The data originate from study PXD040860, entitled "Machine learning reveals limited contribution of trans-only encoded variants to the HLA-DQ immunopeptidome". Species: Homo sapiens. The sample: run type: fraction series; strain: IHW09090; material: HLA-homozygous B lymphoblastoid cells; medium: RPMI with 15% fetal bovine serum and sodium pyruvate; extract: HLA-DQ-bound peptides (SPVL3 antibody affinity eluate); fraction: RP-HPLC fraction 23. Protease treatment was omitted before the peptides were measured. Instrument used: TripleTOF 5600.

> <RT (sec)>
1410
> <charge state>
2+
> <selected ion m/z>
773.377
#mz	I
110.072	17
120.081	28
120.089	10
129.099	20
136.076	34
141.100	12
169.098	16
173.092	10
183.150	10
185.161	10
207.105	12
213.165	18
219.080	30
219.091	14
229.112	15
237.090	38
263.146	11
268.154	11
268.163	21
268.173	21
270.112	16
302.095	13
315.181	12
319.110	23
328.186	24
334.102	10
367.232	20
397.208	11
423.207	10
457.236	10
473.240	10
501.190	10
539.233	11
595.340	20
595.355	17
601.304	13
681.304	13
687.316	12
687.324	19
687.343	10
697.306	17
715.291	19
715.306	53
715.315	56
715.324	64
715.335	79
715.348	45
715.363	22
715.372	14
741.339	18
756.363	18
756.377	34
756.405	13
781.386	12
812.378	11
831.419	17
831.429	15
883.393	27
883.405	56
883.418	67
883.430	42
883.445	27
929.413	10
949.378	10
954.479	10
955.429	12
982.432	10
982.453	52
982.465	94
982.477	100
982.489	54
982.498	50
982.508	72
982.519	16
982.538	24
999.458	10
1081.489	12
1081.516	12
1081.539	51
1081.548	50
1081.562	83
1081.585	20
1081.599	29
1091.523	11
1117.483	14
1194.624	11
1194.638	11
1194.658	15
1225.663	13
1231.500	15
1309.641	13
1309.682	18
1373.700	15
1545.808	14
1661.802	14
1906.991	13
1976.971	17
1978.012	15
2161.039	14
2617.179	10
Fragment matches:
- b2-NH3, 169.10
- y2-H2O, 219.08
- y2, 237.09
- y3-H2O, 334.10
- b7-H2O, 697.31
- b7, 715.32
- b8, 812.38
- y8, 831.43
- b9, 883.42
- b10, 982.49
- b11, 1081.55
- b12, 1194.64
- b13, 1309.68
Candidate peptides:
1. KGDEEGVPAVVIDMS, high
PTMs: none | Molecular formula: C65H108N16O25S | Theoretical neutral mass: 1544.7392 Da | Share of listed intensity explained: 17% | Species: Homo sapiens | Measured neutral mass: 1544.739 Da | Order not shown by the fragments: K1-V7, M14-S15